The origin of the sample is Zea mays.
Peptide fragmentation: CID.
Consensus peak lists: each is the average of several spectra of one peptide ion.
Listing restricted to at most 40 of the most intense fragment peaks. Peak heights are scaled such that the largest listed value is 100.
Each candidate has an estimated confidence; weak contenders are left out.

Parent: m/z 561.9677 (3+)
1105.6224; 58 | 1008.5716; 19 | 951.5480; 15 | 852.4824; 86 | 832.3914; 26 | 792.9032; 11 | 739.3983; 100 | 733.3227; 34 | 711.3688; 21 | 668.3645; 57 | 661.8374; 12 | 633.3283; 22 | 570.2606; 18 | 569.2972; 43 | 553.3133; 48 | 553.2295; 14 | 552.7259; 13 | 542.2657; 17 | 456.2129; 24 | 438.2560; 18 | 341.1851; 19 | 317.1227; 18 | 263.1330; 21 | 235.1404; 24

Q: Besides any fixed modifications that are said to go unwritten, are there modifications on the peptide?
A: Yes (carbamidomethylation on C5).

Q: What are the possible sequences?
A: VYVGC[+57.0215]PGVIAVLDHGK
Confidence: confident, 99%
Competing matches: nothing close

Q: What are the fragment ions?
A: a2 235.1404 | b2 263.1330 | int(VGC[+57.0215]) 317.1227 | y3 341.1851 | y4 456.2129 | y11^2 553.3133 | y5 569.2972 | y12^2 633.3283 | y13^2 661.8374 | y6 668.3645 | y14^2 711.3688 | b7 733.3227 | y7 739.3983 | y15^2 792.9032 | b8 832.3914 | y8 852.4824 | y9 951.5480 | y10 1008.5716 | y11 1105.6224